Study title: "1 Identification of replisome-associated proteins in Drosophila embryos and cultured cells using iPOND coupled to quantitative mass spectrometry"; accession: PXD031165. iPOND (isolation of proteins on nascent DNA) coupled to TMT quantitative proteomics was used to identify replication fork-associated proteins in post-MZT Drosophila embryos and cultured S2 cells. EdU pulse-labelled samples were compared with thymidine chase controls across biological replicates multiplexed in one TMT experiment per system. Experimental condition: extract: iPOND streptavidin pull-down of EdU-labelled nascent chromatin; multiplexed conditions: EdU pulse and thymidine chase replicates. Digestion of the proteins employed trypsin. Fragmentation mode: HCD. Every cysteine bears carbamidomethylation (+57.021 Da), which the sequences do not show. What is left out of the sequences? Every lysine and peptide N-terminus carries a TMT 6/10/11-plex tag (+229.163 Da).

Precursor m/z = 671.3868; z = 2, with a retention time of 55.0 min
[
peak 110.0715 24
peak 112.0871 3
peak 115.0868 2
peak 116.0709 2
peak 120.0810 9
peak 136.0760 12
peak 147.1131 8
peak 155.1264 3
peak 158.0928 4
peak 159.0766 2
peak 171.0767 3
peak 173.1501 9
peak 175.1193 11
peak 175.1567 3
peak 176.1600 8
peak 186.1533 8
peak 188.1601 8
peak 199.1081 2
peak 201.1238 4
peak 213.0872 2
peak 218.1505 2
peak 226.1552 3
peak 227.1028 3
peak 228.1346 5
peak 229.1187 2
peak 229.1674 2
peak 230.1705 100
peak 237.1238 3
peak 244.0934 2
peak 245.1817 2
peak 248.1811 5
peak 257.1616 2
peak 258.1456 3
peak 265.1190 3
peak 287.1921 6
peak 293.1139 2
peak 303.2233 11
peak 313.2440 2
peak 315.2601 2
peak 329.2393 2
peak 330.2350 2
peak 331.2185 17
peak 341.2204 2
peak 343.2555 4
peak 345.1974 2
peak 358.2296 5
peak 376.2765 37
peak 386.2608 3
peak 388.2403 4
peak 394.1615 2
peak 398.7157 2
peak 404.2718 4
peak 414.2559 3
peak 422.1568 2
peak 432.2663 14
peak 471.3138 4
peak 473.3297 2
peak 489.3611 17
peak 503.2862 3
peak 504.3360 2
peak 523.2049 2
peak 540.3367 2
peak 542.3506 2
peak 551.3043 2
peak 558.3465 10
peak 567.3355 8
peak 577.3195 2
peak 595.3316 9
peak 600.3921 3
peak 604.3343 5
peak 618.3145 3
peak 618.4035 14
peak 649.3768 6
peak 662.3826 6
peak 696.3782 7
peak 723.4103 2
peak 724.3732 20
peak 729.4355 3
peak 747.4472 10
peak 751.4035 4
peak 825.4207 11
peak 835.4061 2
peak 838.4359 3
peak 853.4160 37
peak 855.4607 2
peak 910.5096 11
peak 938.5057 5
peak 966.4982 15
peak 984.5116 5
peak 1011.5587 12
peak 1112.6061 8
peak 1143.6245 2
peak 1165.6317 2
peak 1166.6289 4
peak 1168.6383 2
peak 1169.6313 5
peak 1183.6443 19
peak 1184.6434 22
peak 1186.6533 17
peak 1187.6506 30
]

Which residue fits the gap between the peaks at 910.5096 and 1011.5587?
The distance between the peaks is 101.0491, which fits the residue mass of threonine (T), 101.0477.

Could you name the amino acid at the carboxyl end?
Lysine [K].

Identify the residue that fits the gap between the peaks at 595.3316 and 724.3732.
A residue mass of 129.0426, that of glutamate (E), matches the observed gap of 129.0416.

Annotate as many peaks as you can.
376.2765 (y1 +K), 489.3611 (y2 +I), 618.4035 (y3 +E), 747.4472 (y4 +E), 910.5096 (y5 +Y), 1011.5587 (y6 +T), 331.2185 (b1 +T), 432.2663 (b2 +T), 595.3316 (b3 +Y), 724.3732 (b4 +E), 853.4160 (b5 +E), 966.4982 (b6 +I), 600.3921 (y3-H2O), 729.4355 (y4-H2O), 414.2559 (b2-H2O), 577.3195 (b3-H2O), 835.4061 (b5-H2O), 303.2233 (a1), 404.2718 (a2), 567.3355 (a3), 696.3782 (a4), 825.4207 (a5), 938.5057 (a6), 662.3826 (p-H2O++), 394.1615 (int(TYE)), 422.1568 (int(YEE)), 523.2049 (int(TYEE)), 136.0760 (imm Y), 230.1705 (whole tag)

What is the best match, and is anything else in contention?
1) TTYEEIK, firm

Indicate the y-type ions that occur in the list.
y1, y2, y3, y4, y5 and y6.

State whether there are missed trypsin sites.
Missed cleavages: none.

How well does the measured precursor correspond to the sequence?
theoretical_mz=671.3869; error=-0.2 ppm.

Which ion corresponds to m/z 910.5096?
The ion y5 gives the peak at m/z 910.5096; it corresponds to the last 5 residues (YEEIK), charge 1+.